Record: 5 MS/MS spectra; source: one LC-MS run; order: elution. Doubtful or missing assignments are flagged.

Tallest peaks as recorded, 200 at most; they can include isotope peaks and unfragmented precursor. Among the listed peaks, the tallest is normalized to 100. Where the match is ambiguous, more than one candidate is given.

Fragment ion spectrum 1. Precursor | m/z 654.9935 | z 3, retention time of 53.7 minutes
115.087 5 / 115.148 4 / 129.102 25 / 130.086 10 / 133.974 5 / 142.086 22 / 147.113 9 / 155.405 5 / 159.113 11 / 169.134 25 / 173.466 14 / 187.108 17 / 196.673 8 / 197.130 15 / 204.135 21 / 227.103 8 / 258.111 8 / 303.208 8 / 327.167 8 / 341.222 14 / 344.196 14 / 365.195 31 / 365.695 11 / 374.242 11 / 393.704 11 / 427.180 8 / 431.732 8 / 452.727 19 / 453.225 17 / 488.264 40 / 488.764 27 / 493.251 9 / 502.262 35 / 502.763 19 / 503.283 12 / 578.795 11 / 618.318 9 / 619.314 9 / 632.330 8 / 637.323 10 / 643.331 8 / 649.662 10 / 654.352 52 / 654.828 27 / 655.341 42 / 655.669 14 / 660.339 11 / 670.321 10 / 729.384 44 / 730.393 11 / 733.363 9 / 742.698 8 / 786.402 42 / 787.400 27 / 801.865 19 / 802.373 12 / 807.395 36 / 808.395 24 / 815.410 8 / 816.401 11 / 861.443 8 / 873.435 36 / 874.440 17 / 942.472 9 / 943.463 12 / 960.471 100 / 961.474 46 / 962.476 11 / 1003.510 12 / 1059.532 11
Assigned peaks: y(1) (147.113); y(2) (204.135); y(3) (303.208); y(4) (374.242); y(5) (503.283); y(6) (632.330); y(7) (729.384); y(7)++ (365.195); y(8) (786.402); y(8)++ (393.704); y(9) (873.435); y(10) (960.471); y(11) (1059.532); y(12)++ (578.795); y(13)++ (643.331); y(16)++ (815.410); b(6) (807.395); b(7)++ (452.727); b(8) (1003.510); b(8)++ (502.262); y(1)-H2O (129.102); y(1)-NH3 (130.086); y(2)-NH3 (187.108); y(10)-H2O (942.472); b(5)-H2O (660.339); b(8)-H2O++ (493.251); a(1) (159.113); PV-CO internal (169.134); PV internal (197.130); EP internal (227.103); y(7)++ isotope (365.695); b(7)++ isotope (453.225); b(8)++ isotope (502.763); y(7) isotope (730.393); y(8) isotope (787.400); b(6) isotope (808.395); y(9) isotope (874.440); y(10) isotope (961.474); y(10) 2nd isotope (962.476)
Rank 1: K[Carboxymethyl]FSKEEPVSSGPEEAVGK
Probability correct: 65%
Other contenders: KFSK[Carboxymethyl]EEPVSSGPEEAVGK, probability 10%

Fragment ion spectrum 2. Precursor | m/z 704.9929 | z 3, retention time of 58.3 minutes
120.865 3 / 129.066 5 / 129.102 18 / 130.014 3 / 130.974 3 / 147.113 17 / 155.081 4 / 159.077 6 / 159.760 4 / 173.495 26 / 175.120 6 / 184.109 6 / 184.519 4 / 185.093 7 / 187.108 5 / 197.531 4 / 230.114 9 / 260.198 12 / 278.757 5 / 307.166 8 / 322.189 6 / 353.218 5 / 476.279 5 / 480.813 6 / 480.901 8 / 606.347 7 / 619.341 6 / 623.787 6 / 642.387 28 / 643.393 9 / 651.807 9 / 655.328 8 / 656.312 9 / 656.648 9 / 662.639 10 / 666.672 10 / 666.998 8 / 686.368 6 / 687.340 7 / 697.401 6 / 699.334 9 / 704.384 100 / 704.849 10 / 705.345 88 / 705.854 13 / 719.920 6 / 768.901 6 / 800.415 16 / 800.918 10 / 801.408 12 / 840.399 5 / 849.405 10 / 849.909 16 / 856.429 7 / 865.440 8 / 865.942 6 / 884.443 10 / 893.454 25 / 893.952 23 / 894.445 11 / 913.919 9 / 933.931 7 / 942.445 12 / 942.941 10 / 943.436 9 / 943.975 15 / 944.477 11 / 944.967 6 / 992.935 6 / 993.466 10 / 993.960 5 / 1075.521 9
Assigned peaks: y(1) (147.113); y(2) (260.198); y(6) (642.387); y(11)++ (655.328); y(13)++ (768.901); y(14)++ (849.405); y(15)++ (913.919); y(16)++ (942.445); b(2) (129.066); b(3) (230.114); y(1)-H2O (129.102); y(11)-H3PO4++ (606.347); y(13)-H3PO4++ (719.920); y(14)-H3PO4++ (800.415); y(14)-H2O++ (840.399); y(16)-H3PO4++ (893.454); y(16)-NH3++ (933.931); y(17)-H3PO4++ (943.975); y(6) isotope (643.393); y(14)-H3PO4++ isotope (800.918); y(14)++ isotope (849.909); y(16)-H3PO4++ isotope (893.952); y(16)++ isotope (942.941); y(16)++ 2nd isotope (943.436); y(17)-H3PO4++ isotope (944.477)
Rank 1: GATGEC[Carboxymethyl]NISERKS[Phospho]PGVEIK
Probability correct: 80%
Other contenders: GATGEC[Carboxymethyl]NIS[Phospho]ERKSPGVEIK, probability 20%
Protein: BTB/POZ domain-containing protein KCTD3 (KCTD3, Q9Y597)

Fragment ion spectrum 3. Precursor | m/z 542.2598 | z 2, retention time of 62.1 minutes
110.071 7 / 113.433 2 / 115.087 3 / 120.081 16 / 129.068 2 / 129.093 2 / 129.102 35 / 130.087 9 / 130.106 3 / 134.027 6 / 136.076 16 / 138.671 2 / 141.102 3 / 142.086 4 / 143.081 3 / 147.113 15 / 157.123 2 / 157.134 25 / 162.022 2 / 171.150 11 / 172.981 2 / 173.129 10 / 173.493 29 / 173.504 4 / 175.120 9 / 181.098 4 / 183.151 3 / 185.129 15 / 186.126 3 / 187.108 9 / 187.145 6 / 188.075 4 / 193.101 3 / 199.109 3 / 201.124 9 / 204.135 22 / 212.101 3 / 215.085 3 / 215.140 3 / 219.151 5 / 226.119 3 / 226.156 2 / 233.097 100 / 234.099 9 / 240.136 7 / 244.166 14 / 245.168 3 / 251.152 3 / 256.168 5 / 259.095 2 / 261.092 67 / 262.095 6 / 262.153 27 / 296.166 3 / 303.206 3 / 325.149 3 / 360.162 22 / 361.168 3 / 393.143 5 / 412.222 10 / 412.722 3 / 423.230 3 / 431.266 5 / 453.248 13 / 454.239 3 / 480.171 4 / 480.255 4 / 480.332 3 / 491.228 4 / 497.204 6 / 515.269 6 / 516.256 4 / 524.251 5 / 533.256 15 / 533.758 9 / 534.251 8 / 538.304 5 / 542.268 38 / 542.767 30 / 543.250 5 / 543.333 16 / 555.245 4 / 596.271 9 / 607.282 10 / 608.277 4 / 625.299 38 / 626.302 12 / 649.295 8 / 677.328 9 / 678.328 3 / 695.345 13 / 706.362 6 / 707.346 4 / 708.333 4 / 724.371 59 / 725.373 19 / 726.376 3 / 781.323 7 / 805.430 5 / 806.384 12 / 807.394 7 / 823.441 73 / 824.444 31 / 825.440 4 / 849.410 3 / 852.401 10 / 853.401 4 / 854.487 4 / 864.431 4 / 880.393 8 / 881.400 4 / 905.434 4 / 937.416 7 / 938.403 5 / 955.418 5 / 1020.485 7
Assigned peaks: y(1) (147.113); y(2) (204.135); y(3) (303.206); y(5) (431.266); y(7) (625.299); y(8) (724.371); y(9) (823.441); y(9)++ (412.222); b(2) (261.092); b(3) (360.162); b(5) (516.256); b(8) (781.323); b(9) (880.393); b(10) (937.416); y(1)-H2O (129.102); y(1)-NH3 (130.087); y(2)-H2O (186.126); y(2)-NH3 (187.108); y(7)-H2O (607.282); y(7)-NH3 (608.277); y(8)-H2O (706.362); y(8)-NH3 (707.346); y(9)-H2O (805.430); y(10)-NH3++ (453.248); a(1) (134.027); a(2) (233.097); a(9) (852.401); precursor-H2O++ (533.256); precursor++ (542.268); GA internal (129.068); VVG internal (256.168); y(1)-H2O isotope (130.106); a(2) isotope (234.099); b(2) isotope (262.095); b(3) isotope (361.168); y(9)++ isotope (412.722); precursor-H2O++ isotope (533.758); precursor++ isotope (542.767); y(7) isotope (626.302); y(8) isotope (725.373); y(8) 2nd isotope (726.376); y(9) isotope (824.444); y(9) 2nd isotope (825.440); a(9) isotope (853.401); b(9) isotope (881.400)
Rank 1: C[Carboxymethyl]VVVGDGAVGK with a sodium ion in place of a proton (+21.982 Da) (unlocalised)
Probability correct: 90%

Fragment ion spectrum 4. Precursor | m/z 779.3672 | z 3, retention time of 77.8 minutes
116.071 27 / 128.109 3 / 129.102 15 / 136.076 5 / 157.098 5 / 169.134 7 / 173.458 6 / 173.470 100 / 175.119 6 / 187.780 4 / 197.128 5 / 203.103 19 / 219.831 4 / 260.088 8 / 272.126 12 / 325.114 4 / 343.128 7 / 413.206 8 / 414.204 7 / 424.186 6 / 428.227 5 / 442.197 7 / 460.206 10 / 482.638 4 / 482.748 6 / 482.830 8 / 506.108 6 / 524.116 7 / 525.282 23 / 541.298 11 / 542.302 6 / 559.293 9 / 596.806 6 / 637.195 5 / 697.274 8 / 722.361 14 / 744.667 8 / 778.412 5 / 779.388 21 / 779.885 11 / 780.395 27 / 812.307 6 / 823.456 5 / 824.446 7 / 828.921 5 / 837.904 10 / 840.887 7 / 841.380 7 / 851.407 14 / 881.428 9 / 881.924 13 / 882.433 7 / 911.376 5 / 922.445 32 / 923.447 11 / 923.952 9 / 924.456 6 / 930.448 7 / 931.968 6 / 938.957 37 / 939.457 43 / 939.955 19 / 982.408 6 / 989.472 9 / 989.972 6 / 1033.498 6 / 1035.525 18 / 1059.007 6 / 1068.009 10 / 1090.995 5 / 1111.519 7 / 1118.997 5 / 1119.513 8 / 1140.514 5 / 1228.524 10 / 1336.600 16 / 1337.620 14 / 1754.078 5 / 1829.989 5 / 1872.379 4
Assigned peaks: y(1) (116.071); y(2) (203.103); y(7) (697.274); y(8) (812.307); y(9) (911.376); y(10) (982.408); y(14) (1336.600); y(17)++ (840.887); y(19)++ (938.957); y(20)++ (989.472); y(23)++ (1118.997); b(2) (157.098); b(3) (272.126); b(5) (460.206); y(18)-H2O++ (881.428); y(18)-NH3++ (881.924); y(19)-NH3++ (930.448); b(5)-H2O (442.197); b(22)-NH3++ (1059.007); a(2) (129.102); GDS internal (260.088); PVSE internal (413.206); PVSEK internal (541.298); PVSEK internal isotope (542.302); y(18)-NH3++ isotope (882.433); y(19)++ isotope (939.457); y(19)++ 2nd isotope (939.955); y(20)++ isotope (989.972)
Rank 1: VGDSTPVSEKPVSAAVDANASESP with a sodium ion in place of a proton (+21.982 Da) (unlocalised)
Probability correct: 90%
Protein: Golgi reassembly-stacking protein 2 (GORASP2, Q9H8Y8)

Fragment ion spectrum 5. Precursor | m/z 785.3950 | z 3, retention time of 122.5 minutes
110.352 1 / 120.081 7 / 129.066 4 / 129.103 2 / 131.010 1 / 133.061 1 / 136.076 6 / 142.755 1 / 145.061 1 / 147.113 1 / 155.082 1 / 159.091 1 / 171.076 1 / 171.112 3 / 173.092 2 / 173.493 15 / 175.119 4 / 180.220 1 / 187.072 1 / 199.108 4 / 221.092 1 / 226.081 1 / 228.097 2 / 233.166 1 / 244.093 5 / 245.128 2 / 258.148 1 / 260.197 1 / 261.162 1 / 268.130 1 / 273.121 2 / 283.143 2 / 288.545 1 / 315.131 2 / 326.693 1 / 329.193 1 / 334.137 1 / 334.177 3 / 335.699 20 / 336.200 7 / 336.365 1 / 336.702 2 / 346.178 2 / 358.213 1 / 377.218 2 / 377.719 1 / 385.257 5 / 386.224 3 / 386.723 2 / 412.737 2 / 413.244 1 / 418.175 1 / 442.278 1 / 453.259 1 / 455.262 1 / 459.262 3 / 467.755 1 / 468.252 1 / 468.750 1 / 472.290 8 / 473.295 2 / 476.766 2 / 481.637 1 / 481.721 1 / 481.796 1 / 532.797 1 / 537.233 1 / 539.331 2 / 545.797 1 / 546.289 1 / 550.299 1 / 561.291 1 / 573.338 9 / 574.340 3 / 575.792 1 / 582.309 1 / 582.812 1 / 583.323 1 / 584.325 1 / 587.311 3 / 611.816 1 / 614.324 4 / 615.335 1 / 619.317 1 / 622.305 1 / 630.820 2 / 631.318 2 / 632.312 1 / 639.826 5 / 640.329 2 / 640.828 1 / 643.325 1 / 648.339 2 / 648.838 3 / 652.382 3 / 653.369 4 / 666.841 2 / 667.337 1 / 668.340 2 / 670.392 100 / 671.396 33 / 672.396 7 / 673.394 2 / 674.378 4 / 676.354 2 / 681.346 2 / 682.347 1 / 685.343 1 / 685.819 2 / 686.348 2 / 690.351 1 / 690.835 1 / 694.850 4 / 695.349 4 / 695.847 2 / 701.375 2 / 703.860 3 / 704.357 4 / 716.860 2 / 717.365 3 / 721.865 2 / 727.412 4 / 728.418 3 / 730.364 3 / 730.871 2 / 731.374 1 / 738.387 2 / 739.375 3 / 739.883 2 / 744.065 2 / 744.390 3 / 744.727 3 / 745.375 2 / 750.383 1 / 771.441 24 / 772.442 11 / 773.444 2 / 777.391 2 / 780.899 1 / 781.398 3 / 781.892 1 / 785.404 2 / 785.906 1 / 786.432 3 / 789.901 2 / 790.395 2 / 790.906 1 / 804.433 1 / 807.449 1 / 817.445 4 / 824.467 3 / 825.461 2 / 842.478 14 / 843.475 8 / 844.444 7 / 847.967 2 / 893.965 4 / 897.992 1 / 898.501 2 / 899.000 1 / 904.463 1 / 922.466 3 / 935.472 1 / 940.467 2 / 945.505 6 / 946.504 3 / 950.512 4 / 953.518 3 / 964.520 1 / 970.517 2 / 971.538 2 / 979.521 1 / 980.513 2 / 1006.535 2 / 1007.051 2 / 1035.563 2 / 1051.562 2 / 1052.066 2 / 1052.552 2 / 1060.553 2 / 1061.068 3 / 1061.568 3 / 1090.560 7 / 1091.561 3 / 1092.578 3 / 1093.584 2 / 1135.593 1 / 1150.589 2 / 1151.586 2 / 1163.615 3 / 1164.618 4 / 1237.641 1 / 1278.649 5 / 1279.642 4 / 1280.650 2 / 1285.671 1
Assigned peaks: y(1) (175.119); y(3) (385.257); y(4) (472.290); y(5) (573.338); y(6) (670.392); y(6)++ (335.699); y(7) (771.441); y(7)++ (386.224); y(8) (842.478); b(2) (171.076); b(3) (228.097); b(4) (315.131); y(4)-NH3 (455.262); y(6)-H2O (652.382); y(6)-NH3 (653.369); y(6)-H2O++ (326.693); y(7)-H2O++ (377.218); y(8)-H2O (824.467); y(8)-H2O++ (412.737); y(9)-NH3 (953.518); y(9)-H2O++ (476.766); y(12)-H2O (1285.671); y(12)-H2O++ (643.325); AG internal (129.066); GS internal (145.061); AT-H2O internal (155.082); TP-CO internal (171.112); AT internal (173.092); AD internal (187.072); TP internal (199.108); LF-CO internal (233.166); DQ internal (244.093); LF internal (261.162); immonium F (120.081); immonium Y (136.076); y(6)++ isotope (336.200); y(6)++ 2nd isotope (336.702); y(7)-H2O++ isotope (377.719); y(7)++ isotope (386.723); y(4) isotope (473.295); y(5) isotope (574.340); y(6) isotope (671.396); y(6) 2nd isotope (672.396); y(6) 3rd isotope (673.394); y(7) isotope (772.442); y(7) 2nd isotope (773.444); y(8) isotope (843.475)
Rank 1: [Acetyl]-GAGSYTIM[Oxidation]VLFADQATPTSPIR
Probability correct: 30%

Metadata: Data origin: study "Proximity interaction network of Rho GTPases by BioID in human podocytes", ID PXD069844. organism=Homo sapiens. Doxycycline-induced BirA-Rho GTPase, 50 uM biotin 16 h, RIPA lysis, streptavidin pulldown, gel stacking band, trypsin digestion, nanoLC 3 h gradient, Orbitrap Fusion HCD, Mascot search. Experimental condition: material: immortalized podocytes, streptavidin pulldown; treatment: BioID bait Cdc42; genotype: wild type. Enzyme used for proteolysis: trypsin. MS/MS acquired on Orbitrap Fusion.